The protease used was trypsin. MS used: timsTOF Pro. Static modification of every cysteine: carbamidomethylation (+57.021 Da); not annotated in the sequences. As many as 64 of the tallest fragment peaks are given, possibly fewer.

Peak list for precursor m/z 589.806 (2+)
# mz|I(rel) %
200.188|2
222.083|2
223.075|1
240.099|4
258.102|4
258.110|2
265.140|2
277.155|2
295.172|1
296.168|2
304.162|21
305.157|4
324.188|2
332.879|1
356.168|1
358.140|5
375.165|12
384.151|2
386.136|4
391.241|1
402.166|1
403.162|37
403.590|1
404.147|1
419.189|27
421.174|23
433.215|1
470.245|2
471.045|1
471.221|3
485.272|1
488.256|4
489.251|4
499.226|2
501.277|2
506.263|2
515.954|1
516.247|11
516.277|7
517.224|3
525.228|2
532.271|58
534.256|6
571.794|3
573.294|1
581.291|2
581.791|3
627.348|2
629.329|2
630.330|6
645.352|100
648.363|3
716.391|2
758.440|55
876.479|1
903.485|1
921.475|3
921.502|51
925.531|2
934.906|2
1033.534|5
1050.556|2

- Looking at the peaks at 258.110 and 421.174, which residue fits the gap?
  A residue mass of 163.063, that of tyrosine (Y), matches the observed gap of 163.064.

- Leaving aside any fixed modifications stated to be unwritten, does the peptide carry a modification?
  None to report.

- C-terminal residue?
  Residue: arginine (R).

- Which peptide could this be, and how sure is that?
  EQYLLLDER (0.99)

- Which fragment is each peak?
  240.099 (b2-H2O), 258.110 (b2), 277.155 (internal-YL), 304.162 (y2), 402.166 (y3-NH3), 403.162 (b3-H2O), 404.147 (b3-NH3), 419.189 (y3), 421.174 (b3), 506.263 (a4), 516.247 (b4-H2O), 516.277 (y8-H2O²⁺), 517.224 (b4-NH3), 532.271 (y4), 534.256 (b4), 581.291 (p-NH3²⁺), 627.348 (y5-H2O), 629.329 (b5-H2O), 645.352 (y5), 758.440 (y6), 903.485 (y7-H2O), 921.502 (y7)

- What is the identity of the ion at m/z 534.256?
  The m/z 534.256 peak is b4, meaning the first 4 residues (EQYL), charge 1+.